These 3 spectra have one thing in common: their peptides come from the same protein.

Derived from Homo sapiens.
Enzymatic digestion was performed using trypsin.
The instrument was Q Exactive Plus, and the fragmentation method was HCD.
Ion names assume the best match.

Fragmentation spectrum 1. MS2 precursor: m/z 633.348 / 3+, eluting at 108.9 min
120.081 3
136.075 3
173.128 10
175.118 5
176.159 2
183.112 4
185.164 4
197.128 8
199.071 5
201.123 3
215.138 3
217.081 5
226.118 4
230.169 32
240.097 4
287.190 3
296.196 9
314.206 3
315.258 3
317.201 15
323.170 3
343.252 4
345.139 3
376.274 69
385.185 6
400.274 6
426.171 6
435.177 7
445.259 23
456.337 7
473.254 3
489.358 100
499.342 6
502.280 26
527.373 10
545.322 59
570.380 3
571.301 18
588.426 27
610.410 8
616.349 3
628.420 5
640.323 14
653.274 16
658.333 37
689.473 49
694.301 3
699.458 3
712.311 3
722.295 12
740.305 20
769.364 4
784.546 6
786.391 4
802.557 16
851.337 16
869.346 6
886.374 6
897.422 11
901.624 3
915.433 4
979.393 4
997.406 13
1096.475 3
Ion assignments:
  376.274 y1
  489.358 y2
  588.426 y3
  689.473 y4
  802.557 y5
  901.624 y6
  317.201 b1
  445.259 b2
  502.280 b3
  653.274 b4
  740.305 b5
  869.346 b6
  997.406 b7
  1096.475 b8
  784.546 y5-H2O
  722.295 b5-H2O
  851.337 b6-H2O
  979.393 b7-H2O
  712.311 a5
  173.128 TV-CO internal
  183.112 TV-H2O internal
  197.128 LT-H2O internal
  199.071 SE-H2O internal
  201.123 TV internal
  215.138 LT internal
  217.081 SE internal
  296.196 VLT-H2O internal
  314.206 VLT internal
  345.139 SEQ internal
  230.169 cleaved tag
Matches: {"[+229.1629]-SQGC[+47.9847]SEQVLTVLK[+229.1629]": "90%"}

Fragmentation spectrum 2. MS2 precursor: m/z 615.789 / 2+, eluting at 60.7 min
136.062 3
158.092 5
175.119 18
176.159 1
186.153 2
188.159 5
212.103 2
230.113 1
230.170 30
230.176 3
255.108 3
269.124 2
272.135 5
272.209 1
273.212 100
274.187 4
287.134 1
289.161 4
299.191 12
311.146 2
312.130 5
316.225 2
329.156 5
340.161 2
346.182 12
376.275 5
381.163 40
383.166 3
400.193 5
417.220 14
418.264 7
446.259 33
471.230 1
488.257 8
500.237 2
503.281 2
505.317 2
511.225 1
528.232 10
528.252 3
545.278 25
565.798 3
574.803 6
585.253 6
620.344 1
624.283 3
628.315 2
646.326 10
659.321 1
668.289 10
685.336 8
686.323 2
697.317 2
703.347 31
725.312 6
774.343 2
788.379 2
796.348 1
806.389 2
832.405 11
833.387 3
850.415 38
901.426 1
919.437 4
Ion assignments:
  175.119 y1
  289.161 y2
  346.182 y3
  417.220 y4
  488.257 y5
  545.278 y6
  646.326 y7
  703.347 y8
  850.415 y9
  381.163 b1
  528.232 b2
  585.253 b3
  158.092 y1-NH3
  272.135 y2-NH3
  329.156 y3-NH3
  400.193 y4-NH3
  471.230 y5-NH3
  528.252 y6-NH3
  628.315 y7-H2O
  685.336 y8-H2O
  686.323 y8-NH3
  832.405 y9-H2O
  833.387 y9-NH3
  668.289 b4-H2O
  725.312 b5-H2O
  796.348 b6-H2O
  500.237 a2
  212.103 TGA-H2O internal
  230.113 TGA internal
  287.134 GTGA internal
  230.170 cleaved tag
Matches: {"[+229.1629]-C[+47.9847]FGTGAAGNR": "90%"}

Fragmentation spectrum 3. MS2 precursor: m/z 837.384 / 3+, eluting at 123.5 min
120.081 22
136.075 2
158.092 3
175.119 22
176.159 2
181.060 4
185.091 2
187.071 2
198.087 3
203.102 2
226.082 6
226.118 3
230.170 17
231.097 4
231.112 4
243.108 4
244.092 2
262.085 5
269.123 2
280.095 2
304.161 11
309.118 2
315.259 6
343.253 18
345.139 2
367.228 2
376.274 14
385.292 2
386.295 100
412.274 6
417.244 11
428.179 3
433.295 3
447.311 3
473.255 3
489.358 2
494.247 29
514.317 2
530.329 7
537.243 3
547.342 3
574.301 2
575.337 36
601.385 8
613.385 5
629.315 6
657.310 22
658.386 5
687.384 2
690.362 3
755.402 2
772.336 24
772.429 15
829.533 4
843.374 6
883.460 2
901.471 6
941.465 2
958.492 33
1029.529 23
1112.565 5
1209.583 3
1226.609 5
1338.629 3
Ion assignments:
  175.119 y1
  304.161 y2
  417.244 y3
  530.329 y4
  658.386 y5
  772.429 y6
  901.471 y7
  958.492 y8
  1029.529 y9
  343.253 b1
  494.247 b2
  657.310 b3
  772.336 b4
  843.374 b5
  158.092 y1-NH3
  755.402 y6-NH3
  883.460 y7-H2O
  941.465 y8-NH3
  1112.565 y10-CH4SO
  1226.609 y11-CH4SO
  315.259 a1
  629.315 a3
  187.071 DA internal
  203.102 TE-CO internal
  226.082 EN-H2O internal
  231.097 TE internal
  243.108 NQ internal
  244.092 EN internal
  262.085 NM[+15.9949] internal
  345.139 TEN internal
  120.081 F immonium
  136.075 Y immonium
  230.170 cleaved tag
Matches: {"[+229.1629]-LC[+47.9847]YDAFTENM[+15.9949]AGENQLLER": "90%"}

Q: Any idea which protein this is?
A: DNA-dependent protein kinase catalytic subunit (PRKDC, P78527).